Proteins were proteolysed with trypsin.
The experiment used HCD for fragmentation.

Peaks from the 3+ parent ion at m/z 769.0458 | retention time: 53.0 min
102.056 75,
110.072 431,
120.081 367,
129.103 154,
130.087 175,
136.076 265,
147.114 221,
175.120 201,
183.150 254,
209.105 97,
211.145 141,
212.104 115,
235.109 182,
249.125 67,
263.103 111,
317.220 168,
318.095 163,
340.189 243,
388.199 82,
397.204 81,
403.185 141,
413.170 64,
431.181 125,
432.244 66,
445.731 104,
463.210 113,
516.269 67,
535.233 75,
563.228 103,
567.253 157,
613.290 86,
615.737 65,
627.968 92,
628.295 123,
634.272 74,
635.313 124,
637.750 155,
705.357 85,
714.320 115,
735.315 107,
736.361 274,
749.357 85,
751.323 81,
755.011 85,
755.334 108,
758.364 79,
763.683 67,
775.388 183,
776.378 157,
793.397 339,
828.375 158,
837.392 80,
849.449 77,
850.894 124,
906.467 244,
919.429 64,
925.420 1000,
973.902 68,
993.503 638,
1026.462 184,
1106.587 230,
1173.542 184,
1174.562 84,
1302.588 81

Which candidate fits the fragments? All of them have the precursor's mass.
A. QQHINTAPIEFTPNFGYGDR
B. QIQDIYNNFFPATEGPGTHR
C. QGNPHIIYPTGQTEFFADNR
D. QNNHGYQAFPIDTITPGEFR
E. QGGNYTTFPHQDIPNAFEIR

Option A. Matched ions (b and y): 12 for A, 1 for B, 1 for C, 3 for D and 1 for E.

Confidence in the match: secure, 99%
Peak assignments: imm E at 102.056; imm H at 110.072; imm F at 120.081; imm Y at 136.076; y1 at 175.120; internal PI-CO at 183.150; internal PI at 211.145; internal PN at 212.104; internal FT at 249.125; internal PIE at 340.189; b7-H2O^2 at 388.199; b7^2 at 397.204; b8^2 at 445.731; y8^2 at 463.210; y5 at 567.253; y6 at 714.320; b7-H2O at 775.388; b7-NH3 at 776.378; b7 at 793.397; y7 at 828.375; y8 at 925.420; y9 at 1026.462; y10 at 1173.542; y11 at 1302.588